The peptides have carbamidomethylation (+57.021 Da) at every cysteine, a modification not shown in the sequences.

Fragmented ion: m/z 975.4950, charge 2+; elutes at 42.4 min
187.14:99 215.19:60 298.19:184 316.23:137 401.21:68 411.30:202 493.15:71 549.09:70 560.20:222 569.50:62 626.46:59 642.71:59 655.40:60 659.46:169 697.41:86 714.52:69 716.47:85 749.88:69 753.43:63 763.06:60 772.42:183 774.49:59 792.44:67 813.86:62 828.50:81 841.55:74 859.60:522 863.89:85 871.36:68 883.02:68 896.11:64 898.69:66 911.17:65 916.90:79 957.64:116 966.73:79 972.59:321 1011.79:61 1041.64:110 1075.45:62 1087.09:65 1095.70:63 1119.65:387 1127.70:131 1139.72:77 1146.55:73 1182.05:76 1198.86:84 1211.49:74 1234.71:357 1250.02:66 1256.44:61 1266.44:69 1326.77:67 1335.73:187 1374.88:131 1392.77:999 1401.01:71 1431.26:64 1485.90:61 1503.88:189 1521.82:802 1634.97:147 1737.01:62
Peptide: DVTIEGTDFLSLVEQGAR, probability 99%
Modifications: none
Calculated monoisotopic mass: 1948.9742 Da
Precursor error: +0.6 ppm
Intensity explained: 64%
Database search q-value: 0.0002
Residues the ladder does not order: D1-V2, E14-R18
Ions assigned: 1392.77 (y13), 1521.82 (y14), 859.60 (y8), 1119.65 (y10), 1234.71 (y11), 972.59 (y9), 560.20 (y5), 411.30 (b4-18), 1503.88 (y14-18), 1335.73 (y12), 298.19 (b3-18), 772.42 (y7), 659.46 (y6), 1634.97 (y15), 316.23 (b3), 187.14 (a2), 716.47 (b7), 966.73 (prec-18^2+), 841.55 (y8-18), 401.21 (a4), 215.19 (b2)

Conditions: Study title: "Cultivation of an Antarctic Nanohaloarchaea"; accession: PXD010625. enzyme=trypsin. What were the spectra measured on? Orbitrap Fusion Lumos. MS2 resolution: low (0.5 m/z tolerance).